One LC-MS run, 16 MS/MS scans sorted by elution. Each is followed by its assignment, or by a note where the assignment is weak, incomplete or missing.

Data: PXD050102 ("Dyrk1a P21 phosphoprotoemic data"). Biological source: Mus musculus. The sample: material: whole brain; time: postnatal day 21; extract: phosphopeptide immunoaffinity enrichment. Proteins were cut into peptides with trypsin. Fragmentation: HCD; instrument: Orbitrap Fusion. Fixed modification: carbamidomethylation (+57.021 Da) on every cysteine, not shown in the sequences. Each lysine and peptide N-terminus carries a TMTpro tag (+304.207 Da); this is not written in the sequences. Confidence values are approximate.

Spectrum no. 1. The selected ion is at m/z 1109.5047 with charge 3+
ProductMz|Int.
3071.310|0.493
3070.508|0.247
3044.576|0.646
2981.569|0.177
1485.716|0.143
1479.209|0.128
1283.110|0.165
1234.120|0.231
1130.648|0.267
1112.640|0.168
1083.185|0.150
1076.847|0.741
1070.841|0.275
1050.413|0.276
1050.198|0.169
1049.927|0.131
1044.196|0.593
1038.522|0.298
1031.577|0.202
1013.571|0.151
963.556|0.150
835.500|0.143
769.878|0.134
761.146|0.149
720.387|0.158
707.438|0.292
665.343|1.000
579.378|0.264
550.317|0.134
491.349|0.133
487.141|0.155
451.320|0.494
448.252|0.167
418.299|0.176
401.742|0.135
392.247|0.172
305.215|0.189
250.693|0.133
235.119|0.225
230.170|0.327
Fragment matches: y4 448.25; b1 +I 418.30; b7 1031.58; b8 +V 1130.65; y18-H3PO4 2+ 1049.93; b7-H2O 1013.57; b8-H2O 1112.64; parent-H3PO4 3+ 1076.85; whole tag 305.22
Best candidate: IQQQAGTVPHSQEEDS[Phospho]QEEEEDVSSR
Posterior probability: 0.45
Next best: IQQQAGTVPHS[Phospho]QEEDSQEEEEDVSSR (prob. 0.15)
Measured neutral mass: 3325.492 Da

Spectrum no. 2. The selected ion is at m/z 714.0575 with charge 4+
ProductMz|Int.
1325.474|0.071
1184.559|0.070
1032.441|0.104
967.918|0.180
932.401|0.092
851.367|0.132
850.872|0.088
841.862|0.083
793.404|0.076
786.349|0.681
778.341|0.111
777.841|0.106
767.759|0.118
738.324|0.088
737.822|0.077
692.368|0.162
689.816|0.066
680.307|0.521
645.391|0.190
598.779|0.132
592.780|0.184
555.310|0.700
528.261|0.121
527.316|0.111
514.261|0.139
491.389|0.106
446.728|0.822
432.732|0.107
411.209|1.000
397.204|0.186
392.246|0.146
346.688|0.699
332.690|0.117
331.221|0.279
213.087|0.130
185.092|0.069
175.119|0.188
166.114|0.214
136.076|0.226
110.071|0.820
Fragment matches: y1 +R 175.12; y2 +R 331.22; y2 2+ 166.11; y6 2+ 397.20; b1 +S 392.25; b2 +Y 555.31; b3 +H 692.37; b3 2+ 346.69; b4 2+ +E 411.21; b5 2+ +A 446.73; b6 2+ +Y 528.26; b7 +E 1184.56; b7 2+ 592.78; y11-H3PO4 2+ 598.78; y12-H3PO4 2+ 680.31; y13-H3PO4 2+ 737.82; y14-H3PO4 2+ 786.35; y15-H3PO4 2+ 850.87; y16-H3PO4 2+ 932.40; y17-H3PO4 2+ 967.92; y18-H3PO4 2+ 1032.44; b9-H2O 2+ 689.82; a2 527.32; internal PS 185.09; internal PD 213.09; imm(H) 110.07; imm(Y) 136.08; y13-H3PO4 2+ M+1 738.32; y15-H3PO4 2+ M+1 851.37
Best candidate: SYHEAYEPDYGGGYS[Phospho]PSYDRR
Posterior probability: 0.98
Next best: none found
Measured neutral mass: 2852.201 Da

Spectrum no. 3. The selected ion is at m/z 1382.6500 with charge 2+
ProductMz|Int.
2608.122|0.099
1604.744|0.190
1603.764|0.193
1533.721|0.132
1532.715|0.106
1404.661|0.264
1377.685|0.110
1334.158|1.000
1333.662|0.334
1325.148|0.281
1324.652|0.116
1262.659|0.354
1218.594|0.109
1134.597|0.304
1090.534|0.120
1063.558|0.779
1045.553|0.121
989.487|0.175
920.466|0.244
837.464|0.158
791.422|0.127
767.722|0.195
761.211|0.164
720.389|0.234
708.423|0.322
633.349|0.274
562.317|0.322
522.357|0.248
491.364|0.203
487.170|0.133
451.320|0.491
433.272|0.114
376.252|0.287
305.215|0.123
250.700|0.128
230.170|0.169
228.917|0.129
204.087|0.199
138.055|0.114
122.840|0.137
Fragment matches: y1 +K 451.32; y2 +A 522.36; y4 +GE 708.42; y5 +E 837.46; y7 +PE 1063.56; y8 +A 1134.60; y10 +GA 1262.66; y11 +D 1377.69; b1 +A 376.25; b2 +G 433.27; b3 +E 562.32; b4 +A 633.35; b5 +S 720.39; b6 +A 791.42; b7 +E 920.47; y7-H2O 1045.55; b8-H3PO4 989.49; b9-H3PO4 1090.53; b11-H3PO4 1218.59; b13-H3PO4 1404.66; b15-H3PO4 1532.72; b16-H3PO4 1603.76; parent-H3PO4 2+ 1333.66; whole tag 305.22; parent-H3PO4 2+ M+1 1334.16; b15-H3PO4 M+1 1533.72
Best candidate: AGEASAES[Phospho]TGAADGAAPEEGEAK
Posterior probability: 0.75
Next best: AGEASAEST[Phospho]GAADGAAPEEGEAK (prob. 0.25)
Measured neutral mass: 2763.285 Da

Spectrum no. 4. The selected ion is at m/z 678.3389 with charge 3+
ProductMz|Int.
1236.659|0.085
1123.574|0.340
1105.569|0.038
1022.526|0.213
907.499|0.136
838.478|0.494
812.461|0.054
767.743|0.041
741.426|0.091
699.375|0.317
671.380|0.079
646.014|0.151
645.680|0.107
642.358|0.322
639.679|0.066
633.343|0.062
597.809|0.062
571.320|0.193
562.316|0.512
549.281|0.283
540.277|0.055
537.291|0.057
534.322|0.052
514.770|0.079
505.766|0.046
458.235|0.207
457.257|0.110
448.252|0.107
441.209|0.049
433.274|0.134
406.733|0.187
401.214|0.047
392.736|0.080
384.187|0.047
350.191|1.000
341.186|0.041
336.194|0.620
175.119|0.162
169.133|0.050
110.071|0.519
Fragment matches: y1 +R 175.12; y3 +PE 401.21; y4 +G 458.24; y5 +L 571.32; y6 +A 642.36; y7 +V 741.43; y8 +P 838.48; b1 +Q 433.27; b2 +E 562.32; b3 +H 699.38; b3 2+ 350.19; b4 +L 812.46; b4 2+ 406.73; b5 2+ +T 457.26; b6 2+ +D 514.77; y3-NH3 384.19; y4-NH3 441.21; y9-H3PO4 907.50; y10-H3PO4 1022.53; y11-H3PO4 1123.57; y12-H3PO4 1236.66; b3-H2O 2+ 341.19; b5-H2O 2+ 448.25; b6-H2O 2+ 505.77; b7-H3PO4 2+ 549.28; b8-H3PO4 2+ 597.81; a2 534.32; a3 671.38; parent-H3PO4 3+ 645.68; imm(H) 110.07; parent-H3PO4 3+ M+1 646.01
Best candidate: QEHLTDS[Phospho]PVALGPER
Posterior probability: 0.99
Next best: none found
Measured neutral mass: 2031.995 Da

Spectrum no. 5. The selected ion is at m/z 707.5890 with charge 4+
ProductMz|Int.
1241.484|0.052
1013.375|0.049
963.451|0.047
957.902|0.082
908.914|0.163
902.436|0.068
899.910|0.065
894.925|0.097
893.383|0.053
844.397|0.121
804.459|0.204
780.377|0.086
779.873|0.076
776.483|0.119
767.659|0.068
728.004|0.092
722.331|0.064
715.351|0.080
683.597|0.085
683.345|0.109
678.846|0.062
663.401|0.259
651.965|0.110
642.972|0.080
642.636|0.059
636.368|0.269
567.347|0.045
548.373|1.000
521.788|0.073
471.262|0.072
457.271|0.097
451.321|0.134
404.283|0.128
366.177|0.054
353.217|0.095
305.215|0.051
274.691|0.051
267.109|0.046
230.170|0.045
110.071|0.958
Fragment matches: y1 +K 451.32; y2 +P 548.37; y2 2+ 274.69; y3 +D 663.40; y4 +L 776.48; y5 2+ +H 457.27; y9 2+ 715.35; y10 2+ +E 779.87; y11 2+ +E 844.40; y12 2+ +T 894.93; y13 2+ +H 963.45; y13 3+ 642.64; b1 +V 404.28; b2 +Y 567.35; b5 +S[Phospho]PA 902.44; b12 2+ 893.38; b13 2+ +E 957.90; b3-H3PO4 636.37; b5-H3PO4 804.46; b6-H3PO4 2+ 471.26; b13-H3PO4 2+ 908.91; internal EH 267.11; internal HLD 366.18; imm(H) 110.07; whole tag 305.22; y13 3+ M+1 642.97; y10 2+ M+1 780.38
Best candidate: VYS[Phospho]PAHTEEEEEEHLDPK
Posterior probability: 0.99
Next best: none found
Measured neutral mass: 2826.327 Da

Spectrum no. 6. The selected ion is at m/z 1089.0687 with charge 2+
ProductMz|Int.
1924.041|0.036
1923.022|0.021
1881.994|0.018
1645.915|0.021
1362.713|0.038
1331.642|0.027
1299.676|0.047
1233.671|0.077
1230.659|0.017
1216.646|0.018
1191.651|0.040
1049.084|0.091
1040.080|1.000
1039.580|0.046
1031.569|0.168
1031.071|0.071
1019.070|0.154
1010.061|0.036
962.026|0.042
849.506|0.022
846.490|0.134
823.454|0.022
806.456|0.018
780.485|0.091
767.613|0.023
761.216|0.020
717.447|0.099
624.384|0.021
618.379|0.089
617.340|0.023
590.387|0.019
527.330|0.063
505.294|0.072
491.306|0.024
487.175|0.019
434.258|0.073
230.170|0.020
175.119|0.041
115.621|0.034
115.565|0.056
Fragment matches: y1 +R 175.12; y5 527.33; y7 +PR 780.49; y12 1331.64; b1 +E 434.26; b2 +A 505.29; b3 +L 618.38; b4 +V 717.45; b5 +E 846.49; b9 1230.66; y8-H3PO4 849.51; y12-H3PO4 1233.67; y12-H3PO4 2+ 617.34; y13-H3PO4 1362.71; y16-H3PO4 1645.92; y16-H3PO4 2+ 823.45; b10-H3PO4 1299.68; a3 590.39; parent-H3PO4 2+ 1040.08
Best candidate: EALVEPASES[Phospho]PRPALAR
Posterior probability: 0.98
Next best: none found
Measured neutral mass: 2176.123 Da

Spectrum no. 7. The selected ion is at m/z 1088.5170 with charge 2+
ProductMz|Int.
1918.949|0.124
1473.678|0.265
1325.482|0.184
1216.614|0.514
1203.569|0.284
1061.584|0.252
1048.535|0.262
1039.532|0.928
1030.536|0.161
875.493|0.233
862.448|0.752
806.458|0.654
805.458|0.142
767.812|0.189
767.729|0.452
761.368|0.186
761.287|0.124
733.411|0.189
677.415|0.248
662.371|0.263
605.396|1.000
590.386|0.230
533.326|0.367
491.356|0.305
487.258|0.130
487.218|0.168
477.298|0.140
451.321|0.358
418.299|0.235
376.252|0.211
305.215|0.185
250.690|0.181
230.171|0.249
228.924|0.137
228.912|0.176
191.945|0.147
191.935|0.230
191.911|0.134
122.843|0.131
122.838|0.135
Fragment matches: y1 +K 451.32; y3 +PG 605.40; b1 +L 418.30; b2 +D 533.33; b3 +E 662.37; b4 +A 733.41; b5 +E 862.45; b8 +PED 1203.57; y7-H3PO4 875.49; y10-H3PO4 1216.61; b12-H3PO4 1473.68; parent-H3PO4 2+ 1039.53; whole tag 305.22
Best candidate: LDEAEPEDSGGS[Phospho]PGK
Posterior probability: 0.50
Next best: LDEAEPEDS[Phospho]GGSPGK (prob. 0.45)
Measured neutral mass: 2175.019 Da

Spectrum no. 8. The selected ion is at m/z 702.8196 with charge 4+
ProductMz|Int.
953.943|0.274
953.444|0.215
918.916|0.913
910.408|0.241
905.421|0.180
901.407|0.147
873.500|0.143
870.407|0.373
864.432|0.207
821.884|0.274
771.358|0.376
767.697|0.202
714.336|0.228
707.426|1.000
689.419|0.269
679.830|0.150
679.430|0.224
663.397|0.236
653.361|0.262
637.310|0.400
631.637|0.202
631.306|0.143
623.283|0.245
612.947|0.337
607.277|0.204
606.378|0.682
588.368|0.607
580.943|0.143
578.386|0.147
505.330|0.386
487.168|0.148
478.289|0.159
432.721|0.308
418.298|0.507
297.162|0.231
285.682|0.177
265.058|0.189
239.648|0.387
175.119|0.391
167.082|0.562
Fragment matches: y1 +R 175.12; y3 +FR 478.29; y3 2+ 239.65; y4 2+ +D 297.16; y7 +GVD 864.43; y7 2+ 432.72; y10 2+ +HED 623.28; y11 2+ +L 679.83; b1 +L 418.30; b2 +S 505.33; b3 +T 606.38; b4 +T 707.43; y12-H3PO4 2+ 714.34; y13-H3PO4 2+ 771.36; y14-H3PO4 2+ 821.88; y15-H3PO4 2+ 870.41; b3-H2O 588.37; b4-H2O 689.42; b6-H3PO4 873.50; a3 578.39; a4 679.43; internal PS[Phospho] 265.06
Best candidate: LSTTPS[Phospho]PTNS[Phospho]LHEDGVDDFRR
Posterior probability: 0.98
Next best: none found
Measured neutral mass: 2807.249 Da

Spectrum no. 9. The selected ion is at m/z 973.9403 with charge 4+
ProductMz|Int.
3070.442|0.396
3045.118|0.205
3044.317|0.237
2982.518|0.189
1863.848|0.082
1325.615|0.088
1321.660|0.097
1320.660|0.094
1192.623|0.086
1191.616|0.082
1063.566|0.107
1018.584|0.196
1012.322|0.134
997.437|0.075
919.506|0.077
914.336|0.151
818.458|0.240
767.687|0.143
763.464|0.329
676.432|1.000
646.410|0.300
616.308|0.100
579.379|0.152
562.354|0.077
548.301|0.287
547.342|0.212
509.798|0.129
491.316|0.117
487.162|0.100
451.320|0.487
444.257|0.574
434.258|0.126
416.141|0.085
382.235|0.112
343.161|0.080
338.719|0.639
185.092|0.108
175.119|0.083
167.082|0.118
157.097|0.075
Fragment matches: y1 +K 451.32; y2 +Q 579.38; y3 +P 676.43; y3 2+ 338.72; y4 +S 763.46; y4 2+ 382.24; y7 +PSA 1018.58; y7 2+ 509.80; b1 +E 434.26; b2 +L 547.34; b3 +V 646.41; b5 +GD 818.46; b6 +T 919.51; b8 +GS 1063.57; b9 +Q 1191.62; b10 +E 1320.66; b15 1863.85; y2-NH3 562.35; internal VG 157.10; internal PS-H2O 167.08; internal PS 185.09; internal PSAS 343.16; internal EGDN 416.14; b9 M+1 1192.62; b10 M+1 1321.66
Best candidate: ELVGDTGSQEGDNEQPS[Phospho]GSETEEDPSASPQK
Posterior probability: 0.40
Next best: ELVGDTGSQEGDNEQPSGS[Phospho]ETEEDPSASPQK (prob. 0.35); ELVGDTGSQEGDNEQPSGSET[Phospho]EEDPSASPQK (prob. 0.15)
Measured neutral mass: 3891.732 Da

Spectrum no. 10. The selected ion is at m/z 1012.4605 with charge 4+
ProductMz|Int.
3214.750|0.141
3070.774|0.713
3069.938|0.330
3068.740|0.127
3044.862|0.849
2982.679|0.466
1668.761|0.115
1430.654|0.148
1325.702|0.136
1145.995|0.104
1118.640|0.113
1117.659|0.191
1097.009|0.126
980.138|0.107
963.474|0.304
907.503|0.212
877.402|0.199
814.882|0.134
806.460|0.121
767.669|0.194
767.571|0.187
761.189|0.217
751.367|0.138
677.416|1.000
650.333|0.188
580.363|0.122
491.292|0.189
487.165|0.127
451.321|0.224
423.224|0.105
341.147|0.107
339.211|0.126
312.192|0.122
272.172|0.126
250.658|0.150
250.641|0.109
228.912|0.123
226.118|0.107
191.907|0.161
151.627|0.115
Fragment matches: y1 +K 451.32; y2 +E 580.36; y3 +P 677.42; y3 2+ 339.21; y4 +E 806.46; y5 +T 907.50; b3 +TED 650.33; b17-NH3 2+ 1146.00; internal PLT 312.19; internal NEP 341.15
Best candidate: TEDERITNHEDGS[Phospho]PVNEPNETT[Phospho]PLTEPEK
Posterior probability: 0.50
Next best: TEDERIT[Phospho]NHEDGS[Phospho]PVNEPNETTPLTEPEK (prob. 0.15); TEDERITNHEDGS[Phospho]PVNEPNET[Phospho]TPLTEPEK (prob. 0.10); TEDERIT[Phospho]NHEDGSPVNEPNETT[Phospho]PLTEPEK (prob. 0.05)
Measured neutral mass: 4045.813 Da

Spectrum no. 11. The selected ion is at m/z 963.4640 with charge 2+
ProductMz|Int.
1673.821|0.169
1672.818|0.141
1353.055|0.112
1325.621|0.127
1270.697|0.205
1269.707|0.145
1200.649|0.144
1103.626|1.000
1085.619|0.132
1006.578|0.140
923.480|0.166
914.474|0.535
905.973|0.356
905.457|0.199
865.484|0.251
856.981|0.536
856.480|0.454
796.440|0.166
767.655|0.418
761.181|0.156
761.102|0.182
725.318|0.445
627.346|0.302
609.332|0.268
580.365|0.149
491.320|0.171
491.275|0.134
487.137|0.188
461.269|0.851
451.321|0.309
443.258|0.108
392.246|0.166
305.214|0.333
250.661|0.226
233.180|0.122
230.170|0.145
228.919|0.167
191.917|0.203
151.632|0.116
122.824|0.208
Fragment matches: y1 +K 451.32; y2 +E 580.37; y4 +SE 796.44; y6 +PL 1006.58; y7 +P 1103.63; b1 +S 392.25; y7-H2O 1085.62; y9-H3PO4 1269.71; b2-H3PO4 461.27; b4-H3PO4 725.32; parent-H3PO4 2+ 914.47; whole tag 305.21
Best candidate: SS[Phospho]PS[Phospho]PPLSEEK
Posterior probability: 0.98
Next best: none found
Measured neutral mass: 1924.913 Da

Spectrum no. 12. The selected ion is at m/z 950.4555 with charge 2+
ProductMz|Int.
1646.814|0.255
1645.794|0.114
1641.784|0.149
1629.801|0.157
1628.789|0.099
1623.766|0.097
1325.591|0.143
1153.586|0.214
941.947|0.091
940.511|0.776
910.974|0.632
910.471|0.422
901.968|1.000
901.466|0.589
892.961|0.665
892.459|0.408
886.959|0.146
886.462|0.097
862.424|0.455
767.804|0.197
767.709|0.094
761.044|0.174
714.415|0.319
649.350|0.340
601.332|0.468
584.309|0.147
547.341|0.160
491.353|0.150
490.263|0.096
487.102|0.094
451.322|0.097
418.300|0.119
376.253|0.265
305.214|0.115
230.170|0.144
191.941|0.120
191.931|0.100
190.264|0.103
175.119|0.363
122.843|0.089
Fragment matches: y1 +R 175.12; y5 601.33; y6 +L 714.42; y8 +PE 940.51; b1 +A 376.25; b4 +TGD 649.35; y5-NH3 584.31; y11-H3PO4 1153.59; b7-H3PO4 862.42; parent-H3PO4 2+ 901.47; parent-NH3 2+ 941.95; whole tag 305.21; parent-H3PO4 2+ M+1 901.97
Best candidate: ATGDGSS[Phospho]PELPSLER
Posterior probability: 0.70
Next best: ATGDGS[Phospho]SPELPSLER (prob. 0.20)
Measured neutral mass: 1898.896 Da

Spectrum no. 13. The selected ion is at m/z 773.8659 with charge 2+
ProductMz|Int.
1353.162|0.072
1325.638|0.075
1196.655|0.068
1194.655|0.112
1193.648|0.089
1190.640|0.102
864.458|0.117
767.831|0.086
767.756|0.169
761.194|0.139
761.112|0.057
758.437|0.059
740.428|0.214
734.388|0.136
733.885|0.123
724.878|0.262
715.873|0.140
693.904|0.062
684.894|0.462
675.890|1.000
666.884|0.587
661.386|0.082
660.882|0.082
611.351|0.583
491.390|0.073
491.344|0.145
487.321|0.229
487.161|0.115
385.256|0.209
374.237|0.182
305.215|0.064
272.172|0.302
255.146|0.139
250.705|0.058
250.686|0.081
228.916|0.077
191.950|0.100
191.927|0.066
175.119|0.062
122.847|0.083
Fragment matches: y1 +R 175.12; y2 +P 272.17; y3 +L 385.26; y5 +PE 611.35; y2-NH3 255.15; y8-H3PO4 864.46; b2-H3PO4 487.32; parent-H3PO4 2+ 724.88; whole tag 305.22
Best candidate: S[Phospho]LPSS[Phospho]PELPR
Posterior probability: 0.85
Next best: S[Phospho]LPS[Phospho]SPELPR (prob. 0.10)
Measured neutral mass: 1545.717 Da

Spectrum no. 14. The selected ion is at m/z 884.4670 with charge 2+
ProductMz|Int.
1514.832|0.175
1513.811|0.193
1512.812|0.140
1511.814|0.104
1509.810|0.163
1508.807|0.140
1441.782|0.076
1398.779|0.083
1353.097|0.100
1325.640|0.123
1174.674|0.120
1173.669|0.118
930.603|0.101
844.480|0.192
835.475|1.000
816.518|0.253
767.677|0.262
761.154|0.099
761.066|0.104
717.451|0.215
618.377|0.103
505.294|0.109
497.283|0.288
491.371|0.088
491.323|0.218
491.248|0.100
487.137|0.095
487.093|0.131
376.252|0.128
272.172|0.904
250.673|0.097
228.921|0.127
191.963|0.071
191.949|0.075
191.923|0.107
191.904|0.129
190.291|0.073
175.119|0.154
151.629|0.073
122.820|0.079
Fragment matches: y1 +R 175.12; y2 +P 272.17; b1 +A 376.25; b2 +E 505.29; b3 +L 618.38; b4 +V 717.45; b5 +V 816.52; b8 +IED 1173.67; y5-H3PO4 497.28; b11-H3PO4 1398.78; parent-H3PO4 2+ 835.48; b8 M+1 1174.67
Best candidate: AELVVIEDAAT[Phospho]PR
Posterior probability: 0.99
Next best: none found
Measured neutral mass: 1766.919 Da

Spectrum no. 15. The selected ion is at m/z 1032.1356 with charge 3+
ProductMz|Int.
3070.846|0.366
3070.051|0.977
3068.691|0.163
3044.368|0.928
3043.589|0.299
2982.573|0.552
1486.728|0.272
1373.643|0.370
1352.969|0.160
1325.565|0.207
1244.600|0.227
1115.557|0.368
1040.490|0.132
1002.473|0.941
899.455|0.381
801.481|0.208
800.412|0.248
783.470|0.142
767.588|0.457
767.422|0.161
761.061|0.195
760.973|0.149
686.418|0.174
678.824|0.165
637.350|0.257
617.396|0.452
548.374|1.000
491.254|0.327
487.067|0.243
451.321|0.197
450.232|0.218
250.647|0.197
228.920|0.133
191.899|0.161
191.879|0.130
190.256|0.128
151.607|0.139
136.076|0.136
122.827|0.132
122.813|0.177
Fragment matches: y1 +K 451.32; y2 +P 548.37; y5 +PSS[Phospho] 899.46; y5 2+ 450.23; y10 2+ 678.82; b4 637.35; b5 +Y 800.41; b7 +SD 1002.47; b8 +I 1115.56; b9 +E 1244.60; b10 +E 1373.64; b11 +I 1486.73; y3-H3PO4 617.40; y5-H3PO4 801.48; imm(Y) 136.08
Best candidate: SASSYSDIEEIAT[Phospho]PDSSAPSS[Phospho]PK
Posterior probability: 0.75
Next best: SASSYSDIEEIATPDS[Phospho]SAPSS[Phospho]PK (prob. 0.10); SASSYSDIEEIATPDSS[Phospho]APSS[Phospho]PK (prob. 0.10)
Measured neutral mass: 3093.385 Da

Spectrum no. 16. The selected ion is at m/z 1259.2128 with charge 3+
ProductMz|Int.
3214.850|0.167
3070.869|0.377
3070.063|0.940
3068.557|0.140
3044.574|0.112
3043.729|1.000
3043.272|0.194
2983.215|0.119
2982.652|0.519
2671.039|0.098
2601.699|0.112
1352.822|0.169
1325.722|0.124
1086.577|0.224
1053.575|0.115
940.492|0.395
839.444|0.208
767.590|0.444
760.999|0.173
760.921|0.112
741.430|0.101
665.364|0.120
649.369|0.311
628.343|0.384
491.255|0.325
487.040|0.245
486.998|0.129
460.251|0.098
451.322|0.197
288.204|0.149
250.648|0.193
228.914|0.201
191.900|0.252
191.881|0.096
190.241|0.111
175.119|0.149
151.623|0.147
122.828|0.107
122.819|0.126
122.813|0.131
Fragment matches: y1 +K 451.32; y5 839.44; y6 +T 940.49; y7 +I 1053.58; b3 +MNV 649.37
Best candidate: MNVPET[Phospho]M[Oxidation]NEVLDMSDDEGEDAITGDTDK
Posterior probability: 0.30
Next best: MNVPETM[Oxidation]NEVLDMS[Phospho]DDEGEDAITGDTDK (prob. 0.20); M[Oxidation]NVPETMNEVLDMS[Phospho]DDEGEDAITGDTDK (prob. 0.10)
Measured neutral mass: 3774.617 Da